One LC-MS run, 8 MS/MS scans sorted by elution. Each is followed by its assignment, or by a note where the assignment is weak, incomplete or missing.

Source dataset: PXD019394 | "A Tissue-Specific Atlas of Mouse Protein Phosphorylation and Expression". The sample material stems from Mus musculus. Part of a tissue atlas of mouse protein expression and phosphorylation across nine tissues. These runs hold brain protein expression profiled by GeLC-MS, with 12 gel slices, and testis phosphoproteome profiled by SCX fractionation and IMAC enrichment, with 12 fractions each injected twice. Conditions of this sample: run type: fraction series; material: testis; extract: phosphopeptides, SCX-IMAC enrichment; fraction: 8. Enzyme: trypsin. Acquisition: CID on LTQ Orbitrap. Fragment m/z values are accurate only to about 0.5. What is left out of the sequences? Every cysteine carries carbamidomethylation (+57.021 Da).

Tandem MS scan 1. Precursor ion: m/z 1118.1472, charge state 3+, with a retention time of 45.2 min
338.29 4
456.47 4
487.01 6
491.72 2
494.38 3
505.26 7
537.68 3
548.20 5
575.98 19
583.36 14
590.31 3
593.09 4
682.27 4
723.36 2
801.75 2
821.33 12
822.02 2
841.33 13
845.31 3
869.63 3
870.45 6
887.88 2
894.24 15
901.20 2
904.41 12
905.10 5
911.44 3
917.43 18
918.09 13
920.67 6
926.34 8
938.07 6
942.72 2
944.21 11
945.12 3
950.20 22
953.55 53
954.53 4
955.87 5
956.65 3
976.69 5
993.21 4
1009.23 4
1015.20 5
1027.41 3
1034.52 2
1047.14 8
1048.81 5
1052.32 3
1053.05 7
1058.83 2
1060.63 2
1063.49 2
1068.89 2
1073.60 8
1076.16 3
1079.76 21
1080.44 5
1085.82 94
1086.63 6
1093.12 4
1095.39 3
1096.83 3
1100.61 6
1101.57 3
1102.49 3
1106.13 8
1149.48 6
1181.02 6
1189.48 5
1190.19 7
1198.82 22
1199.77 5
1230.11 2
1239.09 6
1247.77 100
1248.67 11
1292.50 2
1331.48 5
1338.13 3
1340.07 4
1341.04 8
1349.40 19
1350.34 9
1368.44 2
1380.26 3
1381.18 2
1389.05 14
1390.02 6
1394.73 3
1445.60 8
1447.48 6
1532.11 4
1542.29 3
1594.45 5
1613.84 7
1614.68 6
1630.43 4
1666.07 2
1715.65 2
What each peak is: {"583.36": "y5", "682.27": "y6 +V", "1445.60": "y13", "821.33": "y15++ +PV", "953.55": "y17++ +PS[Phospho]", "1247.77": "y22++", "1341.04": "y24++ +SV", "894.24": "y24+++", "1389.05": "y25++ +P", "926.34": "y25+++", "950.20": "y26+++ +A", "505.26": "b4", "575.98": "b5 +A", "1447.48": "b13", "841.33": "b8-H2O", "1095.39": "b10-NH3", "1349.40": "b13-H3PO4", "944.21": "y26-H2O+++ or y17-H2O++", "1198.82": "y21++ or y22-H3PO4++", "1085.82": "p-H3PO4+++", "1350.34": "b13-H3PO4 13C"}
Rank 1: [Gln->pyro-Glu]-QYDDAPSVPRGPT[Phospho]PS[Phospho]PVNEQSSAFVHSSPR 0.90 or [Gln->pyro-Glu]-QYDDAPS[Phospho]VPRGPTPS[Phospho]PVNEQSSAFVHSSPR 0.10
The site of the modification is ambiguous.
Modifications: cyclisation to pyroglutamate on the N-terminus, phosphorylation on T13 and phosphorylation on S15 | Calculated monoisotopic mass: 3351.4235 Da | Intensity explained: 55% | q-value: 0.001

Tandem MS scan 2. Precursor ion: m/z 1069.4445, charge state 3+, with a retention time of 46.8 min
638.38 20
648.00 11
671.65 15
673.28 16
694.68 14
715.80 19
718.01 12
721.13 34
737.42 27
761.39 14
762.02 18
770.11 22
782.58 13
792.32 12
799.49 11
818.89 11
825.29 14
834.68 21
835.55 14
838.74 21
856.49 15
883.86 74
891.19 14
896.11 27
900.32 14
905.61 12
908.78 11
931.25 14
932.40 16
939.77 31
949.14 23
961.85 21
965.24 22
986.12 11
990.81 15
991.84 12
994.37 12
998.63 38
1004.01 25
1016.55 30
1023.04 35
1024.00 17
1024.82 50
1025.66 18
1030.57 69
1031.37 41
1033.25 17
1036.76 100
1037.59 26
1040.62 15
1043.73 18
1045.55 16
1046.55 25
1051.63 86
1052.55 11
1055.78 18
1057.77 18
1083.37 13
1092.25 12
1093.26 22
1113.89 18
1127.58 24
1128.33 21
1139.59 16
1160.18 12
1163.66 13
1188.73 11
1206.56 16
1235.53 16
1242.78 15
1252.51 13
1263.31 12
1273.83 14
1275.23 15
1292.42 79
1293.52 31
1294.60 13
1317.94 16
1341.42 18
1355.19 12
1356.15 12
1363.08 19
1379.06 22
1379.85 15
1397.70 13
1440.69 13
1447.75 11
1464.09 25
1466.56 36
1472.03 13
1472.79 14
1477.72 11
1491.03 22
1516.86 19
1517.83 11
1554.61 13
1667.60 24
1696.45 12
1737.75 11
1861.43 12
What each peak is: {"792.32": "y7", "1292.42": "y12", "1466.56": "y14 +SS", "1667.60": "y16 +NS", "883.86": "y17++ +V", "1127.58": "y22++", "1341.42": "b12", "1516.86": "b29++", "1093.26": "b10-H2O", "908.78": "b18-H3PO4++", "721.13": "b14-H3PO4++ or b13++", "834.68": "y16++ or b24+++", "1092.25": "y21++ or b21++", "1036.76": "p-H3PO4+++", "1293.52": "y12 13C"}
Rank 1: HS[Phospho]GSS[Phospho]HSLASMVVVNSSSPTAACSGSWEAR 0.10 or HSGS[Phospho]S[Phospho]HSLASMVVVNSSSPTAACSGSWEAR 0.10 or HS[Phospho]GS[Phospho]SHSLASMVVVNSSSPTAACSGSWEAR 0.10 or HSGS[Phospho]SHSLAS[Phospho]MVVVNSSSPTAACSGSWEAR 0.10 or none of these 0.60
The site of the modification is ambiguous.

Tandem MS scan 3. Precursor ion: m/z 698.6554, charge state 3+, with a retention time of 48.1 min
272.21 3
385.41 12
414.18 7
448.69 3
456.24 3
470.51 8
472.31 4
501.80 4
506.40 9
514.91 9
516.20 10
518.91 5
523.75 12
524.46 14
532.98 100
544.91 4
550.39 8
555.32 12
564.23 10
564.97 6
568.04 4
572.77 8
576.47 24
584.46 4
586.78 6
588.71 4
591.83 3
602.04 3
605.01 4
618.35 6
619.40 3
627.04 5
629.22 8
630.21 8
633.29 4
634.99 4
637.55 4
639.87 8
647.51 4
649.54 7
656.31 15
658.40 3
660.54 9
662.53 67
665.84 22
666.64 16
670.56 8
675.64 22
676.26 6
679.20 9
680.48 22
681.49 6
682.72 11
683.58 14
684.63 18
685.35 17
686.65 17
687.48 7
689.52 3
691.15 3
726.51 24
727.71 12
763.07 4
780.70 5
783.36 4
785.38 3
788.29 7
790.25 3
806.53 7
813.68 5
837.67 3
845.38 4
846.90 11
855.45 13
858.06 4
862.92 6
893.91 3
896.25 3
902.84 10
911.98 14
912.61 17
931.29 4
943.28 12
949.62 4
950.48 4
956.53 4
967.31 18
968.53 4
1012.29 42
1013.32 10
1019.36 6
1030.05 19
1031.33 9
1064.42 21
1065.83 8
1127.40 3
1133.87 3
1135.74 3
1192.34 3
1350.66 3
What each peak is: {"516.20": "y4", "629.22": "y5 +L", "726.51": "y6 +P", "967.31": "y9 +PGS", "1064.42": "y10 +P", "532.98": "y10++", "576.47": "y11++ +S", "656.31": "y12++ +C", "783.36": "b7", "943.28": "b8 +C", "1030.05": "b9 +S", "1127.40": "b10 +P", "564.23": "b10++", "855.45": "b16++", "911.98": "b17++ +L", "1012.29": "b9-H2O", "555.32": "b10-H2O++", "675.64": "b13-H2O++", "806.53": "b16-H3PO4++", "862.92": "b17-H3PO4++", "902.84": "b17-H2O++", "684.63": "b13++ or b14-H3PO4++", "665.84": "p-H3PO4+++", "727.71": "y6 13C", "1013.32": "b9-H2O 13C"}
Rank 1: RSS[Phospho]DSGLCSPPGSPLMLPR 0.35 or RSSDS[Phospho]GLCSPPGSPLMLPR 0.35 or RS[Phospho]SDSGLCSPPGSPLMLPR 0.30
The site of the modification is ambiguous.

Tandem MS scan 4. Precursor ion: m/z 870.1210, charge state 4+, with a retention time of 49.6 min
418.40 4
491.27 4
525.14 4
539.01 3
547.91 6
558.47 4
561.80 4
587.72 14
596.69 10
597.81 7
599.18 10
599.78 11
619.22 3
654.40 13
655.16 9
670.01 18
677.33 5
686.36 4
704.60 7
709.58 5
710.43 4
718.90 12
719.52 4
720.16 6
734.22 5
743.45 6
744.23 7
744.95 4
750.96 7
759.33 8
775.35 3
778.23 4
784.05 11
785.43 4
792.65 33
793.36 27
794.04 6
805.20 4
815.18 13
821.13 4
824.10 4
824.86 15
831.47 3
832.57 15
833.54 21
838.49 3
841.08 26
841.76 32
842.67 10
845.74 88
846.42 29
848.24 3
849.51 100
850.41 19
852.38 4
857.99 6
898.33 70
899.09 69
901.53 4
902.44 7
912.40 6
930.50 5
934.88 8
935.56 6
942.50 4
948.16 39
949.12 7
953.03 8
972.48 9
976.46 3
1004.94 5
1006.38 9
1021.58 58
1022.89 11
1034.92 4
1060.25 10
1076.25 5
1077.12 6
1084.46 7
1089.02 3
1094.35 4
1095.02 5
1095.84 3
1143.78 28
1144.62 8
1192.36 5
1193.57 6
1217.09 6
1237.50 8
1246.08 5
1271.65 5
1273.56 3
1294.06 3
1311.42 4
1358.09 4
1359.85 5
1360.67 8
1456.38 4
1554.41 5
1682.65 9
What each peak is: {"525.14": "y5", "849.51": "y15++", "898.33": "y16++ +P", "948.16": "y17++ +V", "1021.58": "y18++ +F", "1143.78": "y20++ +DE", "824.86": "y22+++ +GE", "1294.06": "y23++ +D", "972.48": "y26+++ +ITN", "1006.38": "b9", "596.69": "b11++ +GE", "654.40": "b12++ +D", "718.90": "b13++ +E", "1682.65": "b15 +FV", "1193.57": "y10-H2O", "759.33": "b7-H2O", "547.91": "b11-H3PO4++", "670.01": "b13-H3PO4++", "743.45": "b14-H3PO4++", "942.50": "b18-H3PO4++", "792.65": "b14++ or b15-H3PO4++", "841.76": "b15++ or b16-H3PO4++", "845.74": "p-H3PO4++++"}
Rank 1: VKAS[Phospho]PITNDGEDEFVPSDGLDKDEY[Phospho]AFSSGK 0.40 or VKAS[Phospho]PITNDGEDEFVPSDGLDKDEYAFS[Phospho]SGK 0.20 or VKAS[Phospho]PITNDGEDEFVPSDGLDKDEYAFSS[Phospho]GK 0.20 or VKAS[Phospho]PITNDGEDEFVPS[Phospho]DGLDKDEYAFSSGK 0.15
The site of the modification is ambiguous.

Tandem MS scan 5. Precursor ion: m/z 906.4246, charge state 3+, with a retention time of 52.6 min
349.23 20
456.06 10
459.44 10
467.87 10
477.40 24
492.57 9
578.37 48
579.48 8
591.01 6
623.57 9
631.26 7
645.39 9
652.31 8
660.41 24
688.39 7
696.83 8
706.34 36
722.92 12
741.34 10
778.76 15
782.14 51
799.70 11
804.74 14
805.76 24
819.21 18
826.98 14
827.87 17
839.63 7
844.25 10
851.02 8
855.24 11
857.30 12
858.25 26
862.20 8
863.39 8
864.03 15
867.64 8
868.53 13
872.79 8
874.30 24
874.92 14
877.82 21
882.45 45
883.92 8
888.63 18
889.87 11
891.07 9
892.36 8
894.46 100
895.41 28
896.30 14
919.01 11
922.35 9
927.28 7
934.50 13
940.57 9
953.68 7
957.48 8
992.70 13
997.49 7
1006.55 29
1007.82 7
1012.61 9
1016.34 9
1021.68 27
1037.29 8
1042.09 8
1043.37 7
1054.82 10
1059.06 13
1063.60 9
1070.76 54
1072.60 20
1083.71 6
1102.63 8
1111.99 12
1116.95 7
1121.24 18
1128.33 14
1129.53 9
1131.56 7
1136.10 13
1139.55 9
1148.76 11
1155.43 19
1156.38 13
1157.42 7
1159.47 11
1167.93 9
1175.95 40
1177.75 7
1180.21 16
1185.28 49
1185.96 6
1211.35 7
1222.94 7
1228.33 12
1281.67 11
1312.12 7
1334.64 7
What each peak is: {"349.23": "y3 +SSR", "477.40": "y4 +Q", "578.37": "y5 +T", "706.34": "y6 +Q", "934.50": "y8 +EV", "1063.60": "y9 +E", "1334.64": "y12 +SAL", "782.14": "y14++ +PM", "992.70": "b9", "1155.43": "b10 +Y", "827.87": "b15++", "1006.55": "b18++ +EEV", "1070.76": "b19++ +Q", "1121.24": "b20++ +T", "1185.28": "b21++ +Q", "688.39": "y6-H2O", "660.41": "b6-H2O", "894.46": "b9-H3PO4", "997.49": "b18-H2O++", "1021.68": "b19-H3PO4++", "1136.10": "b21-H3PO4++", "579.48": "y5 13C", "895.41": "b9-H3PO4 13C", "1156.38": "b10 13C"}
Rank 1: RVS[Phospho]PASSVQYPMSALEEVQTQSSR 0.65 or RVSPAS[Phospho]SVQYPMSALEEVQTQSSR 0.20 or RVSPASS[Phospho]VQYPMSALEEVQTQSSR 0.15
The site of the modification is ambiguous.

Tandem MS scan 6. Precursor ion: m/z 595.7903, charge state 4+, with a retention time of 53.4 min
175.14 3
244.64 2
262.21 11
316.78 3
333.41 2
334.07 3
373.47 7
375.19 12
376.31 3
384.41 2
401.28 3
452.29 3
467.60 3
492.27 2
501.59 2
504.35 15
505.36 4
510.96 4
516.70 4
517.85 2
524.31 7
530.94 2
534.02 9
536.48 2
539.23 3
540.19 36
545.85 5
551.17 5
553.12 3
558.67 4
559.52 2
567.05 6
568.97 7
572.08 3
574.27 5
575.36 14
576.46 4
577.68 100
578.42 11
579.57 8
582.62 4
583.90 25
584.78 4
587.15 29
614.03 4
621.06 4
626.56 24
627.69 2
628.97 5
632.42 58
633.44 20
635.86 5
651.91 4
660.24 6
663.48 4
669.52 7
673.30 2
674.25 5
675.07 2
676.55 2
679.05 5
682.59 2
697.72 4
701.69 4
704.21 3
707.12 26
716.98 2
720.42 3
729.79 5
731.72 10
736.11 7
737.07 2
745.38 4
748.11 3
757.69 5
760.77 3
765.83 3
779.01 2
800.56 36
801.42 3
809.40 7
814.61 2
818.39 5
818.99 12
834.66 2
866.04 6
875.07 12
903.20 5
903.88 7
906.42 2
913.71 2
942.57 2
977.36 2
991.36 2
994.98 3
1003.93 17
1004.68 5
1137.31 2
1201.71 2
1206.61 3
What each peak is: {"175.14": "y1 +R", "262.21": "y2 +S", "375.19": "y3 +L", "504.35": "y4 +E", "575.36": "y5 +A", "632.42": "y6 +G", "745.38": "y7 +L", "679.05": "y13++", "731.72": "b12++", "818.39": "b14++ +SS", "875.07": "b15++ +L", "583.90": "b15+++", "1003.93": "b18++ +GAE", "707.12": "b19+++ +L", "574.27": "b5-H3PO4", "568.97": "b10-H3PO4++", "682.59": "b12-H3PO4++", "540.19": "b14-H2O+++", "376.31": "y3 13C", "576.46": "y5 13C", "633.44": "y6 13C"}
Rank 1: HS[Phospho]SIS[Phospho]PVRLPLNSSLGAELSR 0.50 or HSS[Phospho]IS[Phospho]PVRLPLNSSLGAELSR 0.35 or none of these 0.15
The site of the modification is ambiguous.

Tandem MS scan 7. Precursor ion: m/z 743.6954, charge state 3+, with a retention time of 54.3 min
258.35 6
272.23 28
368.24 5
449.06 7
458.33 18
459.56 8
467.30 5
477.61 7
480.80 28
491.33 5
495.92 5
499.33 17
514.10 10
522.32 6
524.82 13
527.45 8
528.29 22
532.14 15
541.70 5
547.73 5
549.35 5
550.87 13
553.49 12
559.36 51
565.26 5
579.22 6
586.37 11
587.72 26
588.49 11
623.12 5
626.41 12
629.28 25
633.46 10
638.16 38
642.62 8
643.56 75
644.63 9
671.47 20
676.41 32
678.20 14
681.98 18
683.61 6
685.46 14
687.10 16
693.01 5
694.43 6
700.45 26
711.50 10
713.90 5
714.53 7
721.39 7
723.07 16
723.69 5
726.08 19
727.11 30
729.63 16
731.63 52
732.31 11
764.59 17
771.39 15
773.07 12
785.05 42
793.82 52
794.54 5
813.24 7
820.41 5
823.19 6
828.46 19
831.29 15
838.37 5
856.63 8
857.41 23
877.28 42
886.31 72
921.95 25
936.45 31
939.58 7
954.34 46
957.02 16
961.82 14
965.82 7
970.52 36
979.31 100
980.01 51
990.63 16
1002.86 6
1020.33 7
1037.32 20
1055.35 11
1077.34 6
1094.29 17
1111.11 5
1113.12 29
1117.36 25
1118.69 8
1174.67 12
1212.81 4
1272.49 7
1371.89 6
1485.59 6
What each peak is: {"272.23": "y2 +PR", "458.33": "y3 +W", "586.37": "y4 +Q", "643.56": "y5 +G", "857.41": "y7 +LT", "1020.33": "y8 +Y", "1117.36": "y9 +P", "559.36": "y9++", "1174.67": "y10 +G", "587.72": "y10++", "954.34": "b8", "1055.35": "b9 +T", "528.29": "b9++", "687.10": "b12++ +GPY", "1485.59": "b13 +L", "793.82": "b14++ +T", "886.31": "b16++ +GQ", "936.45": "b8-H2O", "547.73": "b10-H2O++", "694.43": "b13-H3PO4++", "785.05": "b14-H2O++", "877.28": "b16-H2O++", "970.52": "b17-H2O++", "638.16": "y11++ or b12-H3PO4++", "979.31": "b17++ or b18-H3PO4++", "1037.32": "y18++ or b9-H2O", "644.63": "y5 13C"}
Rank 1: RTSS[Phospho]LDTITGPYLTGQWPR 0.40 or RTS[Phospho]SLDTITGPYLTGQWPR 0.40 or RT[Phospho]SSLDTITGPYLTGQWPR 0.15
The site of the modification is ambiguous.

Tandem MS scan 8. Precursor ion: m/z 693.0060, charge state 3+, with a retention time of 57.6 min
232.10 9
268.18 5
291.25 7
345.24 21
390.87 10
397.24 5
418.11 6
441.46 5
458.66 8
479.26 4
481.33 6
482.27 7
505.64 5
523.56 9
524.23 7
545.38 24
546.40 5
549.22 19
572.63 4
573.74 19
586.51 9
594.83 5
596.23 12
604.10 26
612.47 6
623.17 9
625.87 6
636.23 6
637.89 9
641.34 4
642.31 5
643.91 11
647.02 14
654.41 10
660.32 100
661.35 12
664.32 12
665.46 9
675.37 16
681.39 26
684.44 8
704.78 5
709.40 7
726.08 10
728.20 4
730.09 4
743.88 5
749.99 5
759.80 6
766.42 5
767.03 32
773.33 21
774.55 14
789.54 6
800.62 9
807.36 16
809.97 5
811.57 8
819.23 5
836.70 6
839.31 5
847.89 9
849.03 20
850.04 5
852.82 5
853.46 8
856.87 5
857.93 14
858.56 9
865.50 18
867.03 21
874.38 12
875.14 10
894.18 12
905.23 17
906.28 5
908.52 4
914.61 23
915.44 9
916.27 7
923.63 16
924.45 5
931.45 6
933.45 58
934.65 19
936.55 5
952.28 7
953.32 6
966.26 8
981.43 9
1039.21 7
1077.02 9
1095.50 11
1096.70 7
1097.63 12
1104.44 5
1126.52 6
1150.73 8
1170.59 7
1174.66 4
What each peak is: {"232.10": "y2 +GR", "345.24": "y3 +L", "545.38": "y5 +SI", "773.33": "y7 +ID", "933.45": "y8 +C", "549.22": "y9++ +Y", "847.89": "y15++", "931.45": "y16++ +S[Phospho]", "807.36": "b7", "981.43": "b9 +SS", "767.03": "b13++", "867.03": "b15++ +SI", "923.63": "b16++ +L", "642.31": "y6-H2O", "596.23": "b6-H3PO4", "604.10": "b11-H3PO4++", "643.91": "b11-H2O++", "857.93": "b15-H2O++", "874.38": "b16-H3PO4++", "914.61": "b16-H2O++", "546.40": "y5 13C"}
Rank 1: SKS[Phospho]PTLLSSYCIDSILGR 0.75 or S[Phospho]KSPTLLSSYCIDSILGR 0.10 or SKSPT[Phospho]LLSSYCIDSILGR 0.10
The site of the modification is ambiguous.